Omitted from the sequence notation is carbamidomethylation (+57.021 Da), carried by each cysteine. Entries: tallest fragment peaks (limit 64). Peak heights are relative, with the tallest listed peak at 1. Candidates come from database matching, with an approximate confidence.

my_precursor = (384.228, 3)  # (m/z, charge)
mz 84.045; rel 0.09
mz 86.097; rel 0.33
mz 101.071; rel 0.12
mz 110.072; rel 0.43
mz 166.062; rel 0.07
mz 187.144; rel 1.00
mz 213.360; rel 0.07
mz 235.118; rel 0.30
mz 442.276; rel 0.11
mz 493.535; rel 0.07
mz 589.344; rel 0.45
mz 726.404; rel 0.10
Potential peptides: {"TLLPHFGLPR": 0.90}
Mods: none
Share of listed intensity explained: 87%
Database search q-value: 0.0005
Measured neutral mass: 1149.662 Da
Order not shown by the fragments: T1-P4, G7-R10
Fragment matches: 442.276 = y(4) | 589.344 = y(5) +F | 726.404 = y(6) +H | 187.144 = a(2) | 235.118 = internal PH | 86.097 = imm. L/I | 110.072 = imm. H

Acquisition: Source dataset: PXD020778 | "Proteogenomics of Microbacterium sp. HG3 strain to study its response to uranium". The specimen is from Microbacterium sp. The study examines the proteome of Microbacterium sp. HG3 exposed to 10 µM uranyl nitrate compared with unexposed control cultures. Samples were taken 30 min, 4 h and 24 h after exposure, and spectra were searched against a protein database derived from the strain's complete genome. Sample conditions: strain: HG3. The peptides result from digestion with trypsin. Mass spectrometer used: Q Exactive HF.